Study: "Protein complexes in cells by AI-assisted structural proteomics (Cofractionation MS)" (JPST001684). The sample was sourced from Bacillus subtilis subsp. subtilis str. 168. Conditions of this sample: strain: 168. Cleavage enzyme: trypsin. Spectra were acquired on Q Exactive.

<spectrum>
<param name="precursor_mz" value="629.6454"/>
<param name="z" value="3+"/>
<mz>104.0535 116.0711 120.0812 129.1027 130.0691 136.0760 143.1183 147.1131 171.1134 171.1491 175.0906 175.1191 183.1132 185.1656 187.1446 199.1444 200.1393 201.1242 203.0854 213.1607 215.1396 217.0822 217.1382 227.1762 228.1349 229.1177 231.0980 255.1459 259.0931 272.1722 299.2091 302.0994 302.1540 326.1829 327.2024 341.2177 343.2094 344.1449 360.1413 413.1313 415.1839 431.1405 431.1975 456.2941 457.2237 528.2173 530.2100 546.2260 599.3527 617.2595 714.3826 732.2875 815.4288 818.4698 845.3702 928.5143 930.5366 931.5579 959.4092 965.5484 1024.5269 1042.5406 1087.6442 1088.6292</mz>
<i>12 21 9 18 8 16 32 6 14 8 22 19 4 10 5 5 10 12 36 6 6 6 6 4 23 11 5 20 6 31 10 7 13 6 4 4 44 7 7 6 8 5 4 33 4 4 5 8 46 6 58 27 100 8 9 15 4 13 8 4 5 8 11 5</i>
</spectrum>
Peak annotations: [(175.1191, "y1"), (272.1722, "y2"), (343.2094, "y3"), (456.2941, "y4"), (203.0854, "b2"), (302.1540, "b3"), (431.1975, "b4"), (546.2260, "b5"), (617.2595, "b6"), (255.1459, "y2-NH3"), (326.1829, "y3-NH3"), (528.2173, "b5-H2O"), (175.0906, "a2"), (341.2177, "LNI internal"), (344.1449, "VED internal"), (415.1839, "AVED internal"), (104.0535, "immonium M")]
Putative IDs:
#1 MAVEDAELNITDEIAPR (99%)
Molecular formula: C79H131N21O30S
Calculated monoisotopic mass: 1885.9091 Da
Share of listed intensity explained: 31%
Backbone bonds with an ion: 9 of 16
Source protein: 3-oxoacyl-[acyl-carrier-protein] synthase 2 (SC09_Contig19orf00429, A0A0D1IRV2)
Observed mass: 1885.914 Da
Stretches of unproven order: M1-A2, E7-E13